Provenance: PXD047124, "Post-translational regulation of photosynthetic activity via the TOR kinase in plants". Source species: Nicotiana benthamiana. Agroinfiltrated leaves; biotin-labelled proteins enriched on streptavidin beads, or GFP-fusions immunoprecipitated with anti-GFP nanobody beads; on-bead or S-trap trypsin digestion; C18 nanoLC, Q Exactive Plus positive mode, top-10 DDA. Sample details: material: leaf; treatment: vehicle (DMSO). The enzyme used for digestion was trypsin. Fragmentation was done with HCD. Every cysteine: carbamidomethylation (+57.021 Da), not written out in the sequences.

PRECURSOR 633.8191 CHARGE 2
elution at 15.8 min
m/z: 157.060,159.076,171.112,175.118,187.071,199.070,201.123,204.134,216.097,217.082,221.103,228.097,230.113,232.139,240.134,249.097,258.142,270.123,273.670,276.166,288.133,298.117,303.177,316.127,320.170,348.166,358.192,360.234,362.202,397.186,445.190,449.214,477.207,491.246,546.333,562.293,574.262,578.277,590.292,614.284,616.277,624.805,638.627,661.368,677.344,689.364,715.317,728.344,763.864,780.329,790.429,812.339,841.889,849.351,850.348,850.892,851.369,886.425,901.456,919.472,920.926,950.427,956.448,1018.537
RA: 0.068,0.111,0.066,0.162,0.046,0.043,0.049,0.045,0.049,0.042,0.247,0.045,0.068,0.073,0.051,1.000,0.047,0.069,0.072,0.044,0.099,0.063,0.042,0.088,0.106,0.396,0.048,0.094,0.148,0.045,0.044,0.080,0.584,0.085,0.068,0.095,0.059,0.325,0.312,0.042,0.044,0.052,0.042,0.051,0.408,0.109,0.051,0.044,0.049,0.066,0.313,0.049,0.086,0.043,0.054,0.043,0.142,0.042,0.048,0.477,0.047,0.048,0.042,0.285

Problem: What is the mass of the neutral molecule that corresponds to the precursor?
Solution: 1265.624 Da, the result of (m/z minus 1.00728) times 2.

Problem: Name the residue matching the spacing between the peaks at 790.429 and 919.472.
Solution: The residue matching the gap of 129.043 is glutamate (E), residue mass 129.043.

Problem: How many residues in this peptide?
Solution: 11 amino acid residues.

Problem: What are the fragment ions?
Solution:
* 199.070 = int. SE-H2O
* 216.097 = int. SQ
* 217.082 = int. SE
* 221.103 = a2
* 249.097 = b2
* 258.142 = y2-NH3
* 320.170 = a3
* 348.166 = b3
* 362.202 = y3
* 449.214 = a4
* 477.207 = b4
* 491.246 = y4
* 562.293 = a5
* 578.277 = y5
* 590.292 = b5
* 661.368 = a6
* 677.344 = y6
* 689.364 = b6
* 790.429 = y7
* 901.456 = y8-H2O
* 919.472 = y8
* 1018.537 = y9

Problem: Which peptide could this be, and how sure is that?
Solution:
1. [-17.0265]-QHVEIVSESQK - firm, 99%

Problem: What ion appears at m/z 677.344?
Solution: The ion observed at m/z 677.344 is y6. It represents the last 6 residues (VSESQK), charge 1+.

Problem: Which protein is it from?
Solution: RNA helicase (LOC104247727, A0A1U7YSB3, Nicotiana sylvestris), residues 317 to 327 (not unique: other genes encoding it, 1).

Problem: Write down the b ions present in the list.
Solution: b2, b3, b4, b5 and b6.

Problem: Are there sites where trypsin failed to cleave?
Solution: Missed sites: 0.